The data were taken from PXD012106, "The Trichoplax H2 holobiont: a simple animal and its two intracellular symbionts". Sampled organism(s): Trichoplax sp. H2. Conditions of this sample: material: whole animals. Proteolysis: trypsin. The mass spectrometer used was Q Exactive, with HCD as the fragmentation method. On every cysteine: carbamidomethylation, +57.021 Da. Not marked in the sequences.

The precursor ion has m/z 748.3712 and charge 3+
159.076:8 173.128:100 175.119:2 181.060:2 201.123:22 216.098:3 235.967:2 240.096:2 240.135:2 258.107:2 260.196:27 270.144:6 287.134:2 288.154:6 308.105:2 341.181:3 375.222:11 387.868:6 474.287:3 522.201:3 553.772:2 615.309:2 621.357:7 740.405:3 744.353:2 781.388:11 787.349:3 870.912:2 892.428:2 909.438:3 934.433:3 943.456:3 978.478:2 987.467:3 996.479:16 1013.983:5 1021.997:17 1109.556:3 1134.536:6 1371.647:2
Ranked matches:
* SISAQQEKDFLSQCFVDLK, 0.99
Modified residues: only the fixed ones; Calculated mass: 2242.0940 Da; Protein match: ATP synthase subunit b (TRIADDRAFT_63741, B3RRP7); Protein positions: 222-240; Order not shown by the fragments: S1-I2, A4-Q6, L18-K19
Fragment ions:
mz,ion
159.08,SA internal
173.13,a2
201.12,b2
216.10,SQ internal
240.10,QE-H2O internal
258.11,QE internal
260.20,y2
270.14,b3-H2O
287.13,SAQ internal
288.15,b3
308.11,CF internal
341.18,b4-H2O
375.22,y3
474.29,y4
522.20,CFVD internal
615.31,b6
621.36,y5
744.35,b7
781.39,y6
892.43,y7-NH3
909.44,y7
934.43,y15-NH3 2+
978.48,y16 2+
987.47,b9
996.48,y8
1022.00,y17 2+
1109.56,y9
1134.54,b10
1371.65,y11